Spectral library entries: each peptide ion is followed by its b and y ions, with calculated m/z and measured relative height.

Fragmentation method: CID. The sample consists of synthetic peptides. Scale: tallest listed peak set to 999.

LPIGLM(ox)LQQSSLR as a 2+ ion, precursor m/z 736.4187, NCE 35
211.144	19	b2
288.203	35	y2
324.228	48	b3
375.235	83	y3
381.250	125	b4
416.238	2	y7++
462.267	180	y4
489.755	20	y8++
494.334	75	b5
546.298	19	y9++
574.808	21	y10++
590.326	261	y5
631.350	176	y11++
641.369	120	b6
679.877	999	y12++
718.384	315	y6
754.453	47	b7
831.468	367	y7
882.512	84	b8
978.504	317	y8
1010.570	71	b9
1091.588	98	y9
1097.602	32	b10
1148.609	567	y10
1184.634	26	b11
1261.693	164	y11
1297.718	32	b12
1358.746	15	y12

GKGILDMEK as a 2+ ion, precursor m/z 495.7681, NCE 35
147.113	13	y1
186.124	214	b2
243.145	17	b3
276.155	14	y2
318.157	5	y5++
356.229	86	b4
358.194	2	b7++
403.210	3	y7++
407.196	260	y3
422.715	1	b8++
467.257	58	y8++
469.313	95	b5
522.223	112	y4
584.340	172	b6
635.307	325	y5
715.381	19	b7
748.391	99	y6
805.412	999	y7
844.423	89	b8

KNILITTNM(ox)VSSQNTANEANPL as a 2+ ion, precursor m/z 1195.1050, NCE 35
343.198	80	y3
356.229	74	b3
414.235	35	y4
469.313	207	b4
543.277	74	y5
582.397	999	b5
616.339	23	b11++
657.320	108	y6
683.445	302	b6
728.357	95	y7
784.493	277	b7
829.405	124	y8
831.430	52	b15++
898.536	230	b8
923.970	167	b17++
943.448	221	y9
1024.010	127	b19++
1045.571	563	b9
1071.506	214	y10
1081.031	413	b20++
1144.639	935	b10
1158.539	168	y11

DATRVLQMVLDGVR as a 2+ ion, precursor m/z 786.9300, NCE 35
274.187	3	y2
288.119	5	b3
331.209	553	y3
392.719	3	b7++
395.218	1	y7++
444.220	29	b4
446.236	23	y4
458.239	8	b8++
459.247	4	y8++
507.774	5	b9++
543.289	18	b5
559.320	36	y5
565.324	1	y10++
643.374	19	y11++
650.340	5	b12++
656.373	25	b6
658.388	38	y6
693.898	29	y12++
699.874	1	b13++
729.417	999	y13++
789.429	4	y7
915.472	35	b8
917.487	64	y8
1014.540	65	b9
1030.571	103	y9
1127.624	173	b10
1129.640	90	y10
1242.651	839	b11
1285.741	1	y11
1299.673	28	b12
1386.789	1	y12
1398.741	47	b13

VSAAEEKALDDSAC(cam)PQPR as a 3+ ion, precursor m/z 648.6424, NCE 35
187.108	13	b2
249.145	74	y4++
258.145	72	b3
272.172	167	y2
329.160	144	y5++
329.182	144	b4
358.185	72	b7++
364.679	72	y6++
393.703	18	b8++
400.230	66	y3
408.195	78	y7++
450.245	59	b9++
458.225	99	b5
497.283	999	y4
507.759	142	b10++
523.222	158	y9++
565.272	200	b11++
579.764	105	y10++
587.267	220	b6
608.788	241	b12++
615.283	150	y11++
644.307	7	b13++
657.314	494	y5
679.330	84	y12++
715.362	360	b7
724.322	649	b14++
728.351	216	y6
772.849	61	b15++
786.399	250	b8
808.373	199	y14++
815.383	133	y7
836.878	225	b16++
843.891	214	y15++
879.410	445	y16++
885.404	95	b17++
899.483	209	b9
922.926	99	y17++
930.410	105	y8
1014.510	48	b10
1045.437	62	y9
1129.537	36	b11
1158.521	5	y10
1216.569	26	b12
1229.558	1	y11
1287.606	61	b13
1447.637	54	b14

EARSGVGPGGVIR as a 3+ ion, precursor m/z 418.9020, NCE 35
144.605	1	y2++
175.119	30	y1
179.098	1	b3++
194.139	2	y3++
201.087	9	b2
222.614	11	b4++
222.650	11	y4++
251.124	1	b5++
251.161	1	y5++
288.203	61	y2
299.687	999	y6++
300.659	60	b6++
328.198	918	y7++
329.169	52	b7++
357.188	6	b3
377.696	33	b8++
377.732	33	y8++
387.271	53	y3
434.717	6	b10++
444.220	122	b4
444.293	122	y4
449.759	6	y10++
484.251	29	b11++
501.242	170	b5
501.314	170	y5
527.809	39	y11++
540.793	11	b12++
563.328	10	y12++
598.367	177	y6
600.310	119	b6
655.389	73	y7
657.331	93	b7
811.406	1	b9
811.478	1	y9
898.510	1	y10
967.496	1	b11

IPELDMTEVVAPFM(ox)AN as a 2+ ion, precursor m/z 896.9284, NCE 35
351.133	18	y3
498.202	14	y4
568.298	12	b5
595.254	953	y5
666.292	958	y6
699.338	26	b6
765.360	300	y7
800.386	27	b7
864.428	145	y8
929.428	112	b8
993.471	22	y9
1028.497	128	b9
1094.519	15	y10
1127.565	999	b10
1198.602	955	b11
1225.559	12	y11
1442.724	7	b13
1589.759	4	b14

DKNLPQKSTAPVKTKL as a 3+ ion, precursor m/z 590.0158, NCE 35
181.126	6	y3++
236.132	3	b4++
244.129	73	b2
245.173	28	y4++
260.197	33	y2
284.658	6	b5++
343.234	324	y6++
348.687	3	b6++
358.172	80	b3
361.245	62	y3
412.735	18	b7++
429.276	28	y8++
456.251	93	b8++
471.256	296	b4
472.792	113	y9++
489.340	150	y4
506.775	79	b9++
536.840	59	y10++
568.309	99	b5
640.354	89	b12++
649.396	942	y12++
685.461	892	y6
696.367	104	b6
704.401	138	b13++
705.938	341	y13++
754.925	167	b14++
756.498	225	y7
762.959	999	y14++
818.973	232	b15++
824.462	106	b7
827.007	7	y15++
857.545	112	y8
911.495	15	b8
944.578	138	y9
1012.542	26	b9
1072.672	24	y10
1083.579	106	b10
1200.731	1	y11
1279.700	7	b12
1297.784	7	y12
1407.795	1	b13

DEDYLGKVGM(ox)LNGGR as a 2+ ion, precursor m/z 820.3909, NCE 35
232.140	4	y2
245.077	44	b2
289.162	68	y3
360.104	318	b3
403.205	82	y4
410.211	5	y8++
474.258	38	y9++
489.232	17	b9++
502.769	151	y10++
516.289	116	y5
523.167	200	b4
559.311	173	y11++
619.292	23	b11++
636.251	264	b5
640.843	992	y12++
663.324	78	y6
676.314	38	b12++
693.273	140	b6
698.356	513	y13++
704.824	9	b13++
720.346	994	y7
733.335	15	b14++
762.877	999	y14++
920.436	577	b8
947.509	212	y9
977.457	48	b9
1004.531	873	y10
1117.615	163	y11
1124.493	20	b10
1237.577	45	b11
1280.678	11	y12
1351.620	51	b12
1395.705	12	y13
1408.641	11	b13
1465.663	12	b14

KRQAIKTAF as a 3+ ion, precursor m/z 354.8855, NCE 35
143.105	14	b2++
166.086	999	y1
207.135	17	b3++
237.123	62	y2
242.653	23	b4++
285.203	160	b2
299.195	106	b5++
325.697	24	y6++
338.171	54	y3
363.243	110	b6++
389.727	146	y7++
413.262	16	b3
449.285	863	b8++
466.266	400	y4
467.777	371	y8++
484.299	20	b4
579.350	139	y5
597.383	103	b5
650.387	41	y6
725.478	22	b6
778.446	4	y7

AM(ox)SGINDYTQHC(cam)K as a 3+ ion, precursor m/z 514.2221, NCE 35
147.113	1	y1
219.080	45	b2
222.605	1	y3++
286.634	1	y4++
306.112	14	b3
307.143	22	y2
337.158	6	y5++
363.133	3	b4
418.690	57	y6++
444.202	14	y3
476.203	16	y7++
476.217	16	b5
533.225	43	y8++
572.261	12	y4
589.767	13	y9++
590.260	14	b6
617.761	7	b11++
618.277	159	y10++
661.793	999	y11++
673.309	21	y5
697.777	16	b12++
705.287	13	b7
735.311	25	y12++
836.372	7	y6
868.351	3	b8
951.399	3	y7
969.398	1	b9
1065.442	1	y8
1097.457	1	b10